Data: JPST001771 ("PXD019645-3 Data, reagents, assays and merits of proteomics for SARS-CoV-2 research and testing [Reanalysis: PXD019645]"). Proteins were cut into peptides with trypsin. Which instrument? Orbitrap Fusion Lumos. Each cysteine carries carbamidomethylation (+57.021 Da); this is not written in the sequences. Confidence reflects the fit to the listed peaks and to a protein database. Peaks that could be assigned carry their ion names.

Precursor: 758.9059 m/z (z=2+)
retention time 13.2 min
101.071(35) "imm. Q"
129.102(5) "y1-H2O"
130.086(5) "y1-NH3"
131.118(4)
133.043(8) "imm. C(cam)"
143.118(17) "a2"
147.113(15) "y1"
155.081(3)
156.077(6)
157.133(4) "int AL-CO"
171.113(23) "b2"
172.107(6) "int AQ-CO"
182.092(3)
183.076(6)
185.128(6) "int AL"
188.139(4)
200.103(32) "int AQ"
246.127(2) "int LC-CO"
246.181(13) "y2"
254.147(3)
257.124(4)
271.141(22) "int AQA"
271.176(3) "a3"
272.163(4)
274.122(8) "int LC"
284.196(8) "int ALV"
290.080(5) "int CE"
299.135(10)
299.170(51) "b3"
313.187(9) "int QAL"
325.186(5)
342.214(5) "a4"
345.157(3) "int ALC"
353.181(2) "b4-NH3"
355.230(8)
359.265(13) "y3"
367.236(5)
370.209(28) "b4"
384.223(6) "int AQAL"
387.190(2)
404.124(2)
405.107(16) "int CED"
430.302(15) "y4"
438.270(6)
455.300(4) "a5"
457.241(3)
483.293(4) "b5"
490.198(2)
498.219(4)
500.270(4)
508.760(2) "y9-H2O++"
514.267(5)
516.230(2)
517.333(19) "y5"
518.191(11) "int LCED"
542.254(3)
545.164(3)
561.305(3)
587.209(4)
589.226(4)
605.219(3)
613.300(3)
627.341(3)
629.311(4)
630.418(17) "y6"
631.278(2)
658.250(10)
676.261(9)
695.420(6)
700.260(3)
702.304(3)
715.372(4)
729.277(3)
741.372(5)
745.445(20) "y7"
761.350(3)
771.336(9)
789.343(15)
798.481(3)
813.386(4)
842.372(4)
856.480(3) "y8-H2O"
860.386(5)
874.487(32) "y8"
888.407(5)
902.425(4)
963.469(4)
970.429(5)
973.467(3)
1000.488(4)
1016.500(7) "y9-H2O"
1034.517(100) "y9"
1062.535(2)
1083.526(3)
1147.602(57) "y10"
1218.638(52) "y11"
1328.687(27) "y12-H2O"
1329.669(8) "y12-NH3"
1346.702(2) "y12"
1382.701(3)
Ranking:
1) VAQALCEDLSALVK (confidence 0.99)
Modified residues: only the fixed ones; Molecular formula: C65H113N17O22S; Intensity explained: 75%; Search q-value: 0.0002